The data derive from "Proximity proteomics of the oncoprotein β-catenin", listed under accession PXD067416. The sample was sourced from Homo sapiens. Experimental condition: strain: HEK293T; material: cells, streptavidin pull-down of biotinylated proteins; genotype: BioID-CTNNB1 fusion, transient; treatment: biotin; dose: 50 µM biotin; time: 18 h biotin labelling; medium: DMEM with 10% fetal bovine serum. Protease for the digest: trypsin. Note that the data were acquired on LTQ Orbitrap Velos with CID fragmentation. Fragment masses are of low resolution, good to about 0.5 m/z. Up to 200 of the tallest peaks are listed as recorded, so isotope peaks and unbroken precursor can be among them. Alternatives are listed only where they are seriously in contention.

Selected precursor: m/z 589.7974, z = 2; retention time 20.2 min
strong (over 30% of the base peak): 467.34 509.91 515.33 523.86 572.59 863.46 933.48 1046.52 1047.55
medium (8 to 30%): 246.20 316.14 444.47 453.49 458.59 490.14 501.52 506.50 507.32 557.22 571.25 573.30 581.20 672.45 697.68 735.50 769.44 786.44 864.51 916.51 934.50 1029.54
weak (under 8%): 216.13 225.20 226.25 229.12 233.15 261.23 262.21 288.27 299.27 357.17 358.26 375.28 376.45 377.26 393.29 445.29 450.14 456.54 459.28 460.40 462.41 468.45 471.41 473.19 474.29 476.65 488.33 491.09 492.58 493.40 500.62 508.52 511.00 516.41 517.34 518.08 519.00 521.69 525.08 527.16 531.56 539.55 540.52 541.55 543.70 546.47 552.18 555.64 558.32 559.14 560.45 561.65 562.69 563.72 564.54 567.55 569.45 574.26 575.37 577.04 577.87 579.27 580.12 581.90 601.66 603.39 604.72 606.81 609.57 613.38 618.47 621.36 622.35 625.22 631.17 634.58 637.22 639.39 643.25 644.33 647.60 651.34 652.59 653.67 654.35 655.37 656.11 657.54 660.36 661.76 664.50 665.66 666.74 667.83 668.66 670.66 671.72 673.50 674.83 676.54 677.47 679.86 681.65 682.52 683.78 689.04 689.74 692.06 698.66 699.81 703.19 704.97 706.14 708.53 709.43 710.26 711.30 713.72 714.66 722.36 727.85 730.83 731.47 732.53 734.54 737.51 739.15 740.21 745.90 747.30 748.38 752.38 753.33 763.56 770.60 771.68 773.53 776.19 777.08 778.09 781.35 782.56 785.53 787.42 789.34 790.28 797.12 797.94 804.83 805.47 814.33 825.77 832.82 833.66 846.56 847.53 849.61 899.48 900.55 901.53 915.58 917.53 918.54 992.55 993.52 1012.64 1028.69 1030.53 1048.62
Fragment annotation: 246.20: y(2), 393.29: y(3), 735.50: y(6), 863.46: y(7), 992.55: y(8), 316.14: b(2), 444.47: b(3), 557.22: b(4), 672.45: b(5), 786.44: b(6), 933.48: b(7), 467.34: b(7)^2, 1046.52: b(8), 523.86: b(8)^2, 769.44: b(6)-NH3, 916.51: b(7)-NH3, 1029.54: b(8)-NH3, 581.20: prec-H2O^2, 445.29: b(3) isotope, 673.50: b(5) isotope, 770.60: b(6)-NH3 isotope, 787.42: b(6) isotope, 864.51: y(7) isotope, 917.53: b(7)-NH3 isotope, 934.50: b(7) isotope, 993.52: y(8) isotope, 1030.53: b(8)-NH3 isotope, 1047.55: b(8) isotope
Plausible peptides:
1. WEKLDNFIN, probability 0.99
Mods: none; Precursor error: +2.9 ppm; Intensity explained: 42%; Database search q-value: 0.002; Protein's organism: Escherichia coli; Neutral mass: 1177.580 Da; Termini: one end was not made by the enzyme